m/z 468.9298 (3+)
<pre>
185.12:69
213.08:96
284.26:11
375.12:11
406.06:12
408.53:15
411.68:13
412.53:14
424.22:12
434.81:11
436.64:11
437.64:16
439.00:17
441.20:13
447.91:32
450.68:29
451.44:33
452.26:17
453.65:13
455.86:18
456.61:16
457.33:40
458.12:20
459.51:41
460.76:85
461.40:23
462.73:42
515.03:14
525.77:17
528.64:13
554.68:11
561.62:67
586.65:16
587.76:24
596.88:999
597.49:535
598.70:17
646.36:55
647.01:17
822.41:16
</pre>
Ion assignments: 561.62 (y10++), 596.88 (y11++), 646.36 (y12++), 213.08 (b2+), 587.76 (y11-H2O++), 185.12 (a2+)
Top hit: LVAALDGLDDKFK (confidence 90%)
Formula: C64H105N15O20
Theoretical neutral mass: 1403.7660 Da
Mass error: +1.1 ppm
Share of listed intensity explained: 52%
Bond coverage: 3 of 12
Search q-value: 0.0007
Neutral mass: 1403.768 Da
Order not fixed by the main ion series: A4-K13

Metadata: Species listed for the study: Bathymodiolus thermophilus and Bathymodiolus azoricus. Recorded for this sample: material: gill tissue. Peptides were generated by digestion with trypsin. Fragment masses are of low resolution, good to about 0.5 m/z.